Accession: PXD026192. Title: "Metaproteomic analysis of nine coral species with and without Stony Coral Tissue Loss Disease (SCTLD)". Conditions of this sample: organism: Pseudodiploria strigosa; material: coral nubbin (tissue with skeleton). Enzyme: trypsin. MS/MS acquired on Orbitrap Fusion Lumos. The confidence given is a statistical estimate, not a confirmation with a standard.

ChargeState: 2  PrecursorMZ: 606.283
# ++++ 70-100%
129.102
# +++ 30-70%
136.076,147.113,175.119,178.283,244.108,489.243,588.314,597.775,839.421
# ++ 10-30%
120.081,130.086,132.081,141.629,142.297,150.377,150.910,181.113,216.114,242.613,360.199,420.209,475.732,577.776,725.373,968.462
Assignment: GWENHVEGQR
How sure: confident
Calculated monoisotopic mass: 1210.5479 Da | Bond coverage: 8 of 9 | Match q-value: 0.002 | Measured neutral mass: 1210.551 Da | Stretches of unproven order: G8-Q9
Fragment ions: [(175.12, "y1+"), (216.11, "a2+"), (244.11, "b2+"), (360.20, "y3+"), (420.21, "y7++"), (475.73, "y8-H2O++"), (489.24, "y4+"), (577.78, "y9++"), (588.31, "y5+"), (597.78, "p-NH3++"), (725.37, "y6+"), (839.42, "y7+"), (968.46, "y8+")]